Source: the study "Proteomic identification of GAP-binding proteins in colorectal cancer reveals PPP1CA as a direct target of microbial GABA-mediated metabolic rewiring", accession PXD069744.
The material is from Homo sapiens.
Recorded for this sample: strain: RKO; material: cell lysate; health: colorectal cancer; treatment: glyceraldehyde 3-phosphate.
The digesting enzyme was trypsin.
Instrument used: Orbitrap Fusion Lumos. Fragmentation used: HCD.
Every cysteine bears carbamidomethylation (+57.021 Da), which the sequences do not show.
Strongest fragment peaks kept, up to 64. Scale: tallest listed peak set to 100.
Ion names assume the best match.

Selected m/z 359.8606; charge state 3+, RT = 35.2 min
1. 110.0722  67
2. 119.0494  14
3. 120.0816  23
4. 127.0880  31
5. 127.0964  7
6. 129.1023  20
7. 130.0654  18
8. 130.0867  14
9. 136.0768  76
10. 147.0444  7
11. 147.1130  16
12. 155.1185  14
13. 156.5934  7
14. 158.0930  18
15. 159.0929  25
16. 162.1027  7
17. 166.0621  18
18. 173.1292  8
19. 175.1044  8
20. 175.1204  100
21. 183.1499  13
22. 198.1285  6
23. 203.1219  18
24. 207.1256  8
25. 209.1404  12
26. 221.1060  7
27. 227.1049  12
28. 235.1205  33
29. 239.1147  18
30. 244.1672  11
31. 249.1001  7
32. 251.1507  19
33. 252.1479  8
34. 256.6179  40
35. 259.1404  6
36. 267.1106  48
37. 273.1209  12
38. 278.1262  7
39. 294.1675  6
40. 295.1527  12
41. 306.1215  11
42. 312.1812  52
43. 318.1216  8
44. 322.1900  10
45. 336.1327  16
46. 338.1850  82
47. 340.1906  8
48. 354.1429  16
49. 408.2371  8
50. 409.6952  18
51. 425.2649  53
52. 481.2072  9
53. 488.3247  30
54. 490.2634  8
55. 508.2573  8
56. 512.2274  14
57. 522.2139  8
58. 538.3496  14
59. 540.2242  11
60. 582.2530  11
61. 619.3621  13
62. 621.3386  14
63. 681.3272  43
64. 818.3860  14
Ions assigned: 110.0722 (Imm-H), 156.5934 (y2++), 158.0930 (y1-NH3+), 159.0929 (Imm-W), 175.1204 (y1+), 239.1147 (a2+), 249.1001 (b2-H2O+), 267.1106 (b2+), 294.1675 (y2-H2O+), 295.1527 (y2-NH3+), 312.1812 (y2+), 336.1327 (b3-H2O+), 354.1429 (b3+), 408.2371 (y3-NH3+), 425.2649 (y3+), 512.2274 (a4+), 522.2139 (b4-H2O+), 538.3496 (y4+), 540.2242 (b4+)
Best hit: HESWLLHR, 0.99
Elemental formula: C49H72N16O12
Error: +7.8 ppm
Intensity explained: 39%
Bond coverage: 6 of 7
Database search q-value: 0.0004
Protein match: Deoxycytidine kinase (DCK, P27707)
Measured neutral mass: 1076.560 Da